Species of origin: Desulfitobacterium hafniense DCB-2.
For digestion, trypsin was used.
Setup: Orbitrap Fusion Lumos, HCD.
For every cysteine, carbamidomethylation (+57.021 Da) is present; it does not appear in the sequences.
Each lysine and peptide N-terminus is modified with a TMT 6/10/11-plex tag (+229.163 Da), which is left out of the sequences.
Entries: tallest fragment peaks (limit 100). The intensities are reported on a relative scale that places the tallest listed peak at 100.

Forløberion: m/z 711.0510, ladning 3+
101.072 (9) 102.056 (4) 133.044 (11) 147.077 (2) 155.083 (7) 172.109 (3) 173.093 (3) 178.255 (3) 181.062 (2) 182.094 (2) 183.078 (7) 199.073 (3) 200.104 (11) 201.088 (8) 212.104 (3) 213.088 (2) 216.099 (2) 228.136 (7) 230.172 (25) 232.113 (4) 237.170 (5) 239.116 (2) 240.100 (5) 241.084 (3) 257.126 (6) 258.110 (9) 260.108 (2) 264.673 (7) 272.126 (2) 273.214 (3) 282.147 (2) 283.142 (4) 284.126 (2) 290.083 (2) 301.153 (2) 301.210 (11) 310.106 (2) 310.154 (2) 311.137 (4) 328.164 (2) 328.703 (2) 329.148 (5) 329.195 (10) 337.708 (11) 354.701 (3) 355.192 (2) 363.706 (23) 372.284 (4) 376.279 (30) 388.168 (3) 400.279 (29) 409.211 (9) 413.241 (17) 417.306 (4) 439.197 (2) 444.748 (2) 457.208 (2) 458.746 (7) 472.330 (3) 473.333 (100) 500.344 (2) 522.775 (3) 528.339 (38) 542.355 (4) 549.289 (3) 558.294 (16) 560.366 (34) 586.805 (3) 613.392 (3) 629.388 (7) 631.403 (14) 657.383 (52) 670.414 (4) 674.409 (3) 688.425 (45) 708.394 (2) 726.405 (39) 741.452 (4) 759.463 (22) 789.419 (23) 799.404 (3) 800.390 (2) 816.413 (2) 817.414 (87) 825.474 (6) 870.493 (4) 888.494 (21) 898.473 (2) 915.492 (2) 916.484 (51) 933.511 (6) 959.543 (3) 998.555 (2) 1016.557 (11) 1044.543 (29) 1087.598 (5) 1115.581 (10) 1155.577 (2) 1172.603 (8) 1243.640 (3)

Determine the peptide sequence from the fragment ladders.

The precursor ion at m/z 711.0510 carries charge 3+, so its neutral mass is 2130.131 Da.

From the C-terminus, the y series, with water plus one proton (19.018) as its origin:
y1 376.279: +357.261 = K(+229.16)
y2 473.333: +97.054 = P
y3 560.366: +87.033 = S
y4 631.403: +71.037 = A
y5 688.425: +57.022 = G
y6 759.463: +71.038 = A
y8 959.543: +200.080 = perhaps A + E (order unknown)
y9 1016.557: +57.014 = G
y10 1087.598: +71.041 = A
Spacing between the final y ion and MH+: 1043.54 = residues left unassigned

Take a proton (1.007) as the start and read the b series from the N-terminus:
b1 301.210: +300.203 = A with the terminal +229.16
b2 400.279: +99.069 = V
b3 528.339: +128.060 = Q
b4 657.383: +129.044 = E
b5 817.414: +160.031 = C(+57.02)
b6 916.484: +99.070 = V
b7 1044.543: +128.059 = Q
b8 1115.581: +71.038 = A
b9 1172.603: +57.022 = G
b10 1243.640: +71.037 = A

The complement of y 759.463 lies 129.04 from b 1243.640: E

The peptide comes out as AVQECVQAGAEAGASPK, calculated mass 2130.114 Da.

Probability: 0.99
Explained peaks:
101.072	Imm-Q
102.056	Imm-E
133.044	Imm-C(cam)
172.109	int. QA-28
173.093	int. AE-28
183.078	int. AE-18
200.104	int. QA
201.088	int. AE
216.099	int. GAS
228.136	int. VQ
230.172	intact tag
232.113	int. CV-28
237.170	y2^2+
240.100	int. QE-18
257.126	int. QAG
258.110	int. QE
260.108	int. CV
272.126	int. AEA
273.214	a1
290.083	int. EC
301.210	b1
328.164	int. QAGA
329.148	int. AGAE
372.284	a2
376.279	y1
388.168	int. CVQ
400.279	b2
473.333	y2
500.344	a3
528.339	b3
542.355	y3-18
560.366	y3
613.392	y4-18
629.388	a4
631.403	y4
657.383	b4
670.414	y5-18
688.425	y5
741.452	y6-18
759.463	y6
789.419	a5
799.404	b5-18
800.390	b5-17
817.414	b5
870.493	y7-18
888.494	a6
898.473	b6-18
916.484	b6
959.543	y8
998.555	y9-18
1016.557	y9
1044.543	b7
1087.598	y10
1115.581	b8
1155.577	b9-17
1172.603	b9
1243.640	b10